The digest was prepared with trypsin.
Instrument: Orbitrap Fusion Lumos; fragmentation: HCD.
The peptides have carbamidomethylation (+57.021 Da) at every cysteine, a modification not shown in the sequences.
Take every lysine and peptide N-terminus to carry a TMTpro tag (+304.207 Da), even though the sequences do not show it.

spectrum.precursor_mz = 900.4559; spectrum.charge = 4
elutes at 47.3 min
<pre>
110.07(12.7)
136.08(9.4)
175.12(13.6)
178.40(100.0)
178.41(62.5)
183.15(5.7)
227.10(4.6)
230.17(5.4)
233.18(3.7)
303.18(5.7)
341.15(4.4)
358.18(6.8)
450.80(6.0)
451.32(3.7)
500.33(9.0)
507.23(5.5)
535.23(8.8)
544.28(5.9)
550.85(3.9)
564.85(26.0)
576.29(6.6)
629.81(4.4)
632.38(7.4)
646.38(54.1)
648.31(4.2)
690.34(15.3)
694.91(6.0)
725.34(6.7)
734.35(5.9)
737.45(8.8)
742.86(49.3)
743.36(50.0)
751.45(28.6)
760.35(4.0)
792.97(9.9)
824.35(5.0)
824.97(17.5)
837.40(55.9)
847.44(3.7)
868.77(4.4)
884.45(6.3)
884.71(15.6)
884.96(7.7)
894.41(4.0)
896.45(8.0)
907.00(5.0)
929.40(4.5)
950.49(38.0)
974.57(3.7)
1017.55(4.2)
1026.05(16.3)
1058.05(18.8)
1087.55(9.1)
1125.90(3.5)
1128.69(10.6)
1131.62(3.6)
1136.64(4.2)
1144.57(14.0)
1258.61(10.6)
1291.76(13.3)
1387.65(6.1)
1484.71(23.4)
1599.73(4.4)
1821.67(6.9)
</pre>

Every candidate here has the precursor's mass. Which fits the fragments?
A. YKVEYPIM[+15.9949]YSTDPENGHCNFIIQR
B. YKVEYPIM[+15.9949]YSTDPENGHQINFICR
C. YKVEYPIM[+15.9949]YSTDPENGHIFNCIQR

C. The counts of b and y ions that match are 23 for A, 22 for B and 26 for C.

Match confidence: secure
Peak identities: 837.40: y6 | 646.38: b5(2+) | 743.36: y12(2+)+i | 742.86: y12(2+) | 950.49: y7 | 751.45: b7(2+) | 564.85: b4(2+) | 1484.71: y12 | 1058.05: b12(2+) | 824.97: b8(2+) | 884.71: precursor-64(4+)+i | 690.34: y5 | 1144.57: y9 | 175.12: y1 | 1291.76: b5 | 110.07: imm. H | 1258.61: y10 | 1128.69: b4 | 136.08: imm. Y | 1087.55: y8 | 500.33: b3(2+) | 535.23: internal PENGH | 884.96: precursor-64(4+)+2i | 358.18: internal PIM[+15.9949] | 576.29: y4 | 884.45: precursor-64(4+) | 1387.65: y11 | 694.91: b6(2+) | 450.80: b2(2+) | 544.28: y8(2+) | 734.35: y12-17(2+) | 303.18: y2 | 227.10: internal PE | 1599.73: y13 | 341.15: internal PEN | 629.81: y10(2+) | 648.31: internal PENGHI | 894.41: y15(2+)